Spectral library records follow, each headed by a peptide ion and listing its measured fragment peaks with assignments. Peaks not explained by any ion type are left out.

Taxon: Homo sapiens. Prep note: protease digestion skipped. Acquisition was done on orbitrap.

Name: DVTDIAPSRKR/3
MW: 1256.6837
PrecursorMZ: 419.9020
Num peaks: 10
112.088 5 imm. R-NH3
175.120 25 y1+
187.108 46 a2+
215.103 7 b2+
322.204 5 y5++
714.444 10 y6+
827.523 43 y7+
942.551 21 y8+
1025.587 6 y9-H2O+
1043.598 100 y9+
Estimated confidence: 99%

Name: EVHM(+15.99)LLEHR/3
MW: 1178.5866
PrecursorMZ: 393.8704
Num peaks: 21
84.045 38 imm. E-H2O
86.097 100 imm. L/I
102.056 27 a1+
110.072 45 imm. H
112.088 10 imm. R-NH3
156.594 9 y2++
175.120 49 y1+
201.123 33 a2+
212.109 10 y3-H2O++
312.178 52 y2+
348.167 17 b3-H2O+
387.868 13 precursor-H2O+++
423.211 21 y3-H2O+
441.222 58 y3+
476.251 11 y7++
495.201 36 b4-H2O+
554.306 22 y4+
608.286 28 b5-H2O+
667.393 9 y5+
887.486 45 y7-CH4SO+
951.485 10 y7+
Estimated confidence: 99%

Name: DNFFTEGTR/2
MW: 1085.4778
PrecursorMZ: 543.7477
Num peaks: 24
84.045 5 imm. E-H2O
88.040 14 a1+
102.056 5 imm. E
112.087 4 imm. R-NH3
120.081 62 imm. F
175.122 15 y1+
202.082 14 a2+
212.067 11 b2-H2O+
213.051 14 b2-NH3+
230.078 81 b2+
249.124 4 internal FT
267.149 10 internal FF-CO
276.167 3 y2+
295.144 5 internal FF
316.161 3 y3-NH3+
333.189 24 y3+
349.153 7 a3+
360.120 6 b3-NH3+
377.146 11 b3+
462.232 20 y4+
563.280 100 y5+
692.335 9 y6-H2O+
710.346 90 y6+
857.418 48 y7+
Estimated confidence: 99%

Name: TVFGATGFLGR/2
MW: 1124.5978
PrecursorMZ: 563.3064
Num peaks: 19
86.097 4 imm. L/I
120.081 25 imm. F
173.093 1 internal AT
173.129 81 a2+
175.119 5 y1+
177.102 2 internal FG-CO
201.124 30 b2+
205.098 13 internal FG
232.141 2 y2+
276.134 4 internal FGA
345.224 2 y3+
492.293 3 y4+
549.315 20 y5+
650.364 26 y6+
721.398 13 y7+
760.408 3 y8-H2O+
778.423 50 y8+
908.468 2 y9-NH3+
925.490 100 y9+
Estimated confidence: 99%

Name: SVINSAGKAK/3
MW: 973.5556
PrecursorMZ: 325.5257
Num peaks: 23
72.081 20 imm. V
74.061 5 y1++
86.097 90 imm. L/I
87.056 11 imm. N
129.103 21 y1-H2O+
147.113 3 y1+
159.078 8 internal SA
159.113 100 a2+
186.124 8 internal GK
187.108 15 b2+
202.082 3 internal NS
218.151 5 y2+
228.135 10 internal IN
329.681 3 y7-NH3++
338.194 4 y7++
386.223 4 y8-NH3++
403.266 12 y4+
474.305 10 y5+
561.336 34 y6+
657.367 3 y7-H2O+
658.353 11 y7-NH3+
675.380 36 y7+
788.462 8 y8+
Estimated confidence: 99%

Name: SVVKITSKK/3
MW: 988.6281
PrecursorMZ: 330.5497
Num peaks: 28
72.082 30 imm. V
74.061 9 y1++
84.082 17 imm. K-NH3
86.097 10 imm. L/I
129.103 88 y1-H2O+
130.087 5 y1-NH3+
147.113 8 y1+
159.113 100 a2+
171.149 6 internal VV-CO
187.108 13 b2+
198.124 2 internal SK-H2O
199.144 1 internal VV
216.135 8 internal SK
228.171 10 internal VK
275.208 3 y2+
317.182 3 internal TSK
341.255 2 internal VKI
343.733 3 y6-H2O++
344.226 6 y3-H2O+
362.241 7 y3+
430.265 3 internal KITS
445.275 2 y4-H2O+
451.807 4 y8++
463.288 19 y4+
558.362 10 y5-H2O+
576.372 52 y5+
704.464 37 y6+
785.524 8 y7-H2O+
Estimated confidence: 99%